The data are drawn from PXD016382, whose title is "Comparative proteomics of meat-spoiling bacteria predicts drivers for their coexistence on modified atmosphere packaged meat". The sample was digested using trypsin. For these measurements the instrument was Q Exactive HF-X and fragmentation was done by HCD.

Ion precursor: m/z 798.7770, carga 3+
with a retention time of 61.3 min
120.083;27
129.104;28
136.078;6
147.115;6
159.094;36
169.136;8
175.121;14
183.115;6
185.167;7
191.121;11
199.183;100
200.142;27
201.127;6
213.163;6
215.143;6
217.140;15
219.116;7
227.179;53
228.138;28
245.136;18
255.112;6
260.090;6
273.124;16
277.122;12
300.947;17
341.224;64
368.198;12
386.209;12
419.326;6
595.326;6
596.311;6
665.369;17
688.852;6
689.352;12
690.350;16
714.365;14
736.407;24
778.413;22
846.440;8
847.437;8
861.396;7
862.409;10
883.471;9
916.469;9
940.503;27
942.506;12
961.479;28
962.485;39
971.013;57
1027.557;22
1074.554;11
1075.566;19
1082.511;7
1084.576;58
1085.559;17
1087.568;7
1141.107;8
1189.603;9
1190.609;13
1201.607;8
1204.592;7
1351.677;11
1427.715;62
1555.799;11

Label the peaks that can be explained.
a2+ (199.183) | b3+ (341.224) | y12+ (1427.715) | y19++ (1084.576) | y17++ (971.013) | b2+ (227.179) | y17-NH3++ (962.485) | internal IN (228.138) | Imm-F (120.083) | internal IN-CO (200.142) | y8+ (940.503) | y6+ (736.407) | y13++ (778.413) | y18++ (1027.557) | y19-H2O++ (1075.566) | y5+ (665.369) | internal GNT (273.124) | y1+ (175.121) | y12++ (714.365) | internal EF (277.122) | y16++ (942.506) | internal LGNT (386.209) | internal FA-CO (191.121) | y13+ (1555.799) | y7+ (883.471) | y20++ (1141.107) | y10+ (1201.607) | y9+ (1087.568) | internal FA (219.116) | internal TI (215.143) | internal GNT-H2O (255.112)

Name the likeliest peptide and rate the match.
IINLGNTIKPENFGFATEFLR 0.99

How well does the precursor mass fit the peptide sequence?
m/z (calc) = 798.7654; error = +14.5 ppm.